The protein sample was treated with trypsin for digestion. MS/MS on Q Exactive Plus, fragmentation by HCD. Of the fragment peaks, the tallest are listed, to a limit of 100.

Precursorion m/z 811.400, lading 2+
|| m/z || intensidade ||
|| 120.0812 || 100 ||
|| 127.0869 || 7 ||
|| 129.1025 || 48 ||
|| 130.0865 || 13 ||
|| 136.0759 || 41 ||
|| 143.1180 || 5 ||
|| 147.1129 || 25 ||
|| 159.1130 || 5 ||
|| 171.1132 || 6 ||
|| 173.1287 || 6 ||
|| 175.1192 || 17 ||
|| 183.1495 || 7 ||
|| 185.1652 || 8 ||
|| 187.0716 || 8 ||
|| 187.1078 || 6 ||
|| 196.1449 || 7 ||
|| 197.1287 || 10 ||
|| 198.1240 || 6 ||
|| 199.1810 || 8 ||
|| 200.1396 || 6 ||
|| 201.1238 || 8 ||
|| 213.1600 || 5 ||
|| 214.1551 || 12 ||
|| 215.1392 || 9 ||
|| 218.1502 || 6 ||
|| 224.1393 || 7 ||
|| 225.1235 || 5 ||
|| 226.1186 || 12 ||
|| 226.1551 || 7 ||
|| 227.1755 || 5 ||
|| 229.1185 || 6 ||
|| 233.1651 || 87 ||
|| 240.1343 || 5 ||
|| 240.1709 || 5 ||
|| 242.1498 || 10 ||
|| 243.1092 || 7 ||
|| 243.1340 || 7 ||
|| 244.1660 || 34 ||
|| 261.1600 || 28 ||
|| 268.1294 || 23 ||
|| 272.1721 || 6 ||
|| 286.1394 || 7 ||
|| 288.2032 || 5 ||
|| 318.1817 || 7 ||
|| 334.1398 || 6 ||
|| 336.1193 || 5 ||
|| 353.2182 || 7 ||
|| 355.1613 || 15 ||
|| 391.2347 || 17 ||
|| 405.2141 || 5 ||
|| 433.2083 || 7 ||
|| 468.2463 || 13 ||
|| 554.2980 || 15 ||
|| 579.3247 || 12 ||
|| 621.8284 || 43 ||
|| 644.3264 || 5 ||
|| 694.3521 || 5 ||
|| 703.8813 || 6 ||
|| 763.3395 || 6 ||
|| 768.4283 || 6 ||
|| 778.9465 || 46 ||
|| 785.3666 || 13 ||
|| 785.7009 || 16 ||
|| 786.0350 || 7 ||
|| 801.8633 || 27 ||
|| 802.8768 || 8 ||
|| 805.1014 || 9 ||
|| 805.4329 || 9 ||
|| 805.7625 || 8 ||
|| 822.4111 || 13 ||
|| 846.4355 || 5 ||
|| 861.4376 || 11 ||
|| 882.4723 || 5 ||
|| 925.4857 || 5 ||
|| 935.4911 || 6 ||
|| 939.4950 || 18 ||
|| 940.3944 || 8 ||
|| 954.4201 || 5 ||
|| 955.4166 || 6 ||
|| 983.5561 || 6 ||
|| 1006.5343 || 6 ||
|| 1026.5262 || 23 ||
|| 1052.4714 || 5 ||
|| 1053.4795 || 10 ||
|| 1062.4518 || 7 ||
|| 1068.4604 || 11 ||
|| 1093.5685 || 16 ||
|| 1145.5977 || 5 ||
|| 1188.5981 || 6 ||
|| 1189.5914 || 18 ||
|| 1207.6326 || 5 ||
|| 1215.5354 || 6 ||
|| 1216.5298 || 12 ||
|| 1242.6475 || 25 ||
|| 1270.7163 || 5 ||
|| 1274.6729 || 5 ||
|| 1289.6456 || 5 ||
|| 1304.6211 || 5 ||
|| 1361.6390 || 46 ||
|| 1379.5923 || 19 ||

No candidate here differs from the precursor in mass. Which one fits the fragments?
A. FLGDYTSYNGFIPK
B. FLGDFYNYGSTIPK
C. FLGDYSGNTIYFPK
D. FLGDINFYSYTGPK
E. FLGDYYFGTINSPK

Choice C, FLGDYSGNTIYFPK. The b and y ions that match come to 10 for A, 8 for B, 15 for C, 8 for D and 9 for E.

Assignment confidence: secure
Interpreted peaks: y1 +K (147.1129), y2 +P (244.1660), y3 +F (391.2347), y4 +Y (554.2980), y6 +TI (768.4283), y7 +N (882.4723), y8 +G (939.4950), y9 +S (1026.5262), y10 +Y (1189.5914), y11 +D (1304.6211), y12 +G (1361.6390), b2 +FL (261.1600), b3 +G (318.1817), b4 +D (433.2083), b9 (955.4166), y1-H2O (129.1025), y1-NH3 (130.0865), y2-H2O (226.1551), a2 (233.1651), a4 (405.2141), int(LGD) (286.1394), int(GDY) (336.1193), Imm-F (120.0812), Imm-Y (136.0759)